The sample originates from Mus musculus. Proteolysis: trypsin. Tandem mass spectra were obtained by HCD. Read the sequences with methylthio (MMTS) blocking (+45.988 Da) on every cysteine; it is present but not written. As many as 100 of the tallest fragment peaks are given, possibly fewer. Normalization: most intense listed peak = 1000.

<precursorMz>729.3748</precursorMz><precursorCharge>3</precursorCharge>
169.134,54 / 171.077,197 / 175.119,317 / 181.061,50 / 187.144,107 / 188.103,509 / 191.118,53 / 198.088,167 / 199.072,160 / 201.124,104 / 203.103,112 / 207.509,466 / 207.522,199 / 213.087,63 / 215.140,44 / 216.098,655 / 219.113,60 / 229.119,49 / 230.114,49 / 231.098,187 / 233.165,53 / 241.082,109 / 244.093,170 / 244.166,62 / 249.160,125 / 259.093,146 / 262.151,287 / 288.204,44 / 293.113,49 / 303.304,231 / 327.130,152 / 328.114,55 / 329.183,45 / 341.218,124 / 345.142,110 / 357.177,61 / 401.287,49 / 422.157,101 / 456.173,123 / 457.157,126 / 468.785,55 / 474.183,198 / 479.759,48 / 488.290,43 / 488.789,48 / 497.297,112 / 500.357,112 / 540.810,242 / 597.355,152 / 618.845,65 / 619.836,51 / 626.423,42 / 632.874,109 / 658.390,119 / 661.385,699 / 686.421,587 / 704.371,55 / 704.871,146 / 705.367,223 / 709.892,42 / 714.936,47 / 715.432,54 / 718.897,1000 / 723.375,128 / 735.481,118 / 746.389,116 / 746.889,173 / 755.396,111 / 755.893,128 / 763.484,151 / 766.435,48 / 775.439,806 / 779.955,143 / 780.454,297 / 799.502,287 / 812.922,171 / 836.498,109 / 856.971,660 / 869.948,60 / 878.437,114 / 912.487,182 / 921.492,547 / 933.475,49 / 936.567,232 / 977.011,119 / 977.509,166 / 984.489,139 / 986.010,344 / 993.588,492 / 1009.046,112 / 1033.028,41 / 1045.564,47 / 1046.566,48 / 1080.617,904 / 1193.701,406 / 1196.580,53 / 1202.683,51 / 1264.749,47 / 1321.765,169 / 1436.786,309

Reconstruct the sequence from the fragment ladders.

Precursor m/z = 729.3748, charge = 3+, neutral mass = 2185.103 Da.

y series, C-terminal end first, starting from the mass of water plus a proton (19.018):
y1 175.119: +156.101 = R
y2 288.204: +113.085 = L/I
y3 401.287: +113.083 = L/I
y4 500.357: +99.070 = V
y 686.421: +186.064 = a gap that fits W, or A + D, or E + G (order open)
y 799.502: +113.081 = L/I
y 936.567: +137.065 = H
y 993.588: +57.021 = G
y 1080.617: +87.029 = S
y 1193.701: +113.084 = L/I
y 1264.749: +71.048 = A
y 1321.765: +57.016 = G
y 1436.786: +115.021 = D
From: last y ion; to: whole peptide (MH+); difference: 749.32 = a gap, left open

Start at 1.007 (a proton) and follow the b series from the N-terminus:
b2 216.098: +215.091 = a gap that fits N + T, or Q + S (order open)
b3 345.142: +129.044 = E
b4 474.183: +129.041 = E

b 474.183 plus y 1436.786 differs from the neutral mass plus two protons by 276.15 = a gap that fits L/I + Y (order open)

These steps get as far as <gap 215.091>EE<gap 276.15>DGALSGHL<gap 186.064>VLLR, leaving the gaps open. I and L are not distinguished.

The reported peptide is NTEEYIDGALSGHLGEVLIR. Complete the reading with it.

- NT: calculated 215.091, observed 215.091
- YI: calculated 276.147, observed 276.15
- GE: calculated 186.064, observed 186.064
The peptide's calculated mass is 2185.102 Da.

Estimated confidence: 99%
Annotation: 175.119 [y1]; 288.204 [y2]; 401.287 [y3]; 500.357 [y4]; 686.421 [y6]; 799.502 [y7]; 936.567 [y8]; 468.785 [y8²⁺]; 993.588 [y9]; 497.297 [y9²⁺]; 1080.617 [y10]; 540.810 [y10²⁺]; 1193.701 [y11]; 597.355 [y11²⁺]; 1264.749 [y12]; 632.874 [y12²⁺]; 1321.765 [y13]; 661.385 [y13²⁺]; 1436.786 [y14]; 718.897 [y14²⁺]; 775.439 [y15²⁺]; 856.971 [y16²⁺]; 921.492 [y17²⁺]; 986.010 [y18²⁺]; 216.098 [b2]; 345.142 [b3]; 474.183 [b4]; 488.290 [y9-H2O²⁺]; 709.892 [y14-H2O²⁺]; 766.435 [y15-H2O²⁺]; 912.487 [y17-H2O²⁺]; 977.011 [y18-H2O²⁺]; 977.509 [y18-NH3²⁺]; 198.088 [b2-H2O]; 199.072 [b2-NH3]; 327.130 [b3-H2O]; 328.114 [b3-NH3]; 456.173 [b4-H2O]; 457.157 [b4-NH3]; 188.103 [a2]; 723.375 [p-H2O³⁺]; 201.124 [internal LS]; 203.103 [internal TE-CO]; 213.087 [internal TE-H2O]; 229.119 [internal ID]; 231.098 [internal TE]; 241.082 [internal EE-H2O]; 244.093 [internal DGA]; 259.093 [internal EE]; 293.113 [internal EY]; 329.183 [internal GALS]; 357.177 [internal IDGA]; 422.157 [internal EEY]; 488.789 [y9-H2O²⁺ iso1]